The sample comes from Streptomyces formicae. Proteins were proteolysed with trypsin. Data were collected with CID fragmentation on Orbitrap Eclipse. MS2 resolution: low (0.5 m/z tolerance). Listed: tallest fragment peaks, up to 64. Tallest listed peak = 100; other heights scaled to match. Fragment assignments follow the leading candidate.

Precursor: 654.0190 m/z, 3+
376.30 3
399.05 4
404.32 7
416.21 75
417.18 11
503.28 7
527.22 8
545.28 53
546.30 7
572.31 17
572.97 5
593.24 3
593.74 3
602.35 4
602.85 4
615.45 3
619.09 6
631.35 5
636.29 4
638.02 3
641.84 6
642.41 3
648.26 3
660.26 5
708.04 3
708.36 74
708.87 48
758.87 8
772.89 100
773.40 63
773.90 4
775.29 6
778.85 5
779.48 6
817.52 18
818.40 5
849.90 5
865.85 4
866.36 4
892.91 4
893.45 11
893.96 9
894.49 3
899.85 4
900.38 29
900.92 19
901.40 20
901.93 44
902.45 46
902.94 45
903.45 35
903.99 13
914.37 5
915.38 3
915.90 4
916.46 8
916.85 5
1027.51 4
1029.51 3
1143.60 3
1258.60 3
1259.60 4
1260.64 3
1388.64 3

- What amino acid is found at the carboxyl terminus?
  R (arginine).

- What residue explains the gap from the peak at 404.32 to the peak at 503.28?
  The spacing of 98.96 matches valine (V), whose residue mass is 99.07.

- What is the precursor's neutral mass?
  The expression (m/z − 1.00728) × 3 evaluates to 1959.035 Da.

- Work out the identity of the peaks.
  a1 at 376.30, b1 at 404.32, y4 at 416.21, y4 isotope at 417.18, b2 at 503.28, y5-H2O at 527.22, y5 at 545.28, y5 isotope at 546.30, y10++ at 572.31, b3 at 631.35, y6 at 660.26, b10++ at 708.36, b11++ at 772.89, y7 at 775.29, y14++ at 778.85, b5 at 817.52, b5 isotope at 818.40, b13++ at 849.90, b14++ at 893.45, y8-NH3 at 914.37, y8-NH3 isotope at 915.38, b6 at 916.46, y9-NH3 at 1027.51, y10 at 1143.60

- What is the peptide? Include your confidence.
  [+304.2071]-VVQGEVIRDDEPGSR (secure)

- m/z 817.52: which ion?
  The ion b5 gives the peak at m/z 817.52; it corresponds to the first 5 residues (VVQGE), charge 1+.

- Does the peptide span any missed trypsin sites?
  Missed cleavage count: 1; located after R8.